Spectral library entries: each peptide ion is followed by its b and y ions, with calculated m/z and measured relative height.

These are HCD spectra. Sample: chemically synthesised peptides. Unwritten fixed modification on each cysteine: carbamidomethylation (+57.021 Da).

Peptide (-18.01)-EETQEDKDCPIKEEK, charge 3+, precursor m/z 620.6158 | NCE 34
1018.487;19% = y8
957.380;65% = b8
903.460;22% = y7
810.383;16% = y13²⁺
743.430;100% = y6
695.830;49% = y11²⁺
646.377;17% = y5
631.308;42% = y10²⁺
599.231;20% = b5
573.795;15% = y9²⁺
533.293;46% = y4
470.188;20% = b4
452.234;34% = y7²⁺
405.198;41% = y3
372.219;52% = y6²⁺
342.130;29% = b3
276.155;29% = y2
241.082;57% = b2
203.103;14% = y3²⁺
147.113;78% = y1

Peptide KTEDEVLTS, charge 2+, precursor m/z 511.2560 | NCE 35
916.462;5% = b8
815.415;52% = b7
702.330;79% = b6
603.262;26% = b5
474.219;12% = b4
458.735;12% = b8²⁺
359.193;5% = b3
351.669;1% = b6²⁺
320.182;3% = y3
230.150;4% = b2
207.098;100% = y2
106.050;59% = y1

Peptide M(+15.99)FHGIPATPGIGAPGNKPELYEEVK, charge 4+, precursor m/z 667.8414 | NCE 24
1025.487;11% = b10
1006.509;9% = y8
899.473;29% = y17²⁺
871.413;36% = b8
850.946;16% = y16²⁺
822.436;7% = y15²⁺
770.365;16% = b7
765.894;60% = y14²⁺
737.383;11% = y13²⁺
701.864;67% = y12²⁺
653.338;2% = y11²⁺
633.819;4% = b13²⁺
633.667;4% = y18³⁺
624.827;4% = y10²⁺
602.276;33% = b5
599.984;100% = y17³⁺
598.300;5% = b12²⁺
569.789;4% = b11²⁺
513.247;7% = b10²⁺
503.758;4% = y8²⁺
468.245;5% = y12³⁺
436.210;11% = b8²⁺
385.686;2% = b7²⁺
246.181;7% = y2
147.113;4% = y1

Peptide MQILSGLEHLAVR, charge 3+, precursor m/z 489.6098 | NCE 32
1094.632;16% = y10
981.548;76% = y9
894.516;25% = y8
837.494;7% = y7
724.410;37% = y6
668.391;1% = y12²⁺
604.362;26% = y11²⁺
595.367;50% = y5
573.307;1% = b5
547.819;66% = y10²⁺
491.277;100% = y9²⁺
458.309;31% = y4
447.761;34% = y8²⁺
419.251;7% = y7²⁺
373.190;11% = b3
362.709;6% = y6²⁺
345.224;24% = y3
298.187;14% = y5²⁺
274.187;5% = y2
260.106;77% = b2
175.119;14% = y1

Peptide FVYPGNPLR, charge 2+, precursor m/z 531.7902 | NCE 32
915.505;3% = y8
816.436;49% = y7
653.373;100% = y6
556.320;14% = y5
499.299;2% = y4
410.207;2% = b3
408.722;19% = y7²⁺
385.256;5% = y3
327.190;34% = y6²⁺
247.144;35% = b2
175.119;2% = y1